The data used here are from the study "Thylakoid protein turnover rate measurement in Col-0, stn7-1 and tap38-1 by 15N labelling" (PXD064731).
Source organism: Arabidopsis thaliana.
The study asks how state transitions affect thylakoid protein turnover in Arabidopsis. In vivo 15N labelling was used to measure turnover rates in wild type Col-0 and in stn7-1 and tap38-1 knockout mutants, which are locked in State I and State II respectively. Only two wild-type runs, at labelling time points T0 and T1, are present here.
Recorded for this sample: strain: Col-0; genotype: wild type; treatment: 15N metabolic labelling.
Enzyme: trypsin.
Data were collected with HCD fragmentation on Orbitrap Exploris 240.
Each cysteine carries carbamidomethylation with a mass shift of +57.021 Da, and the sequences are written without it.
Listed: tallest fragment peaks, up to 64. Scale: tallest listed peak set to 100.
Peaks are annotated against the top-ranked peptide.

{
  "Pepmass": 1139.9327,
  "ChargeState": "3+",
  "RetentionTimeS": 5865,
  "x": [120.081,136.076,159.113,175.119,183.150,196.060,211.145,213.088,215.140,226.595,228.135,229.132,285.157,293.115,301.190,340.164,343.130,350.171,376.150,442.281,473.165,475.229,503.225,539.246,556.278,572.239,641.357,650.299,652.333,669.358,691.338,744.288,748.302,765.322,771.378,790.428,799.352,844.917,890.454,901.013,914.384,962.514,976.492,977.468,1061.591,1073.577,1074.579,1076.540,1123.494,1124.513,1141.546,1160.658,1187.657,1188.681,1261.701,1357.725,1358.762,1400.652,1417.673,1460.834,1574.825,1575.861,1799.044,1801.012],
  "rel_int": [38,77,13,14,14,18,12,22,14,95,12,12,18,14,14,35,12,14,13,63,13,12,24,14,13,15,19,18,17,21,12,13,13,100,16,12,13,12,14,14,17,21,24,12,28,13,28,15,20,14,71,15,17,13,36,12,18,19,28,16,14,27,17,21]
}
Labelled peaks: [(790.428, "y8"), (962.514, "y10"), (1061.591, "y11"), (1160.658, "y12"), (1261.701, "y13"), (771.378, "b8"), (556.278, "b11²⁺"), (844.917, "b16²⁺"), (301.190, "y3-H2O"), (120.081, "imm. F")]
ID: AVTDLVDGDKPTAEEFLQNLTVVTAALEGTATK - 90%
Calculated mass: 3416.7563 Da
Matched intensity: 14%
Backbone bonds with an ion: 8 of 32
Protein match: 5'-methylthioadenosine nucleosidase (MTN1, Q9T0I8)
Neutral mass: 3416.776 Da
Order taken from the database: A1-G8, D9-P11, T12-F16, L17-L20, T24-A25, A26-K33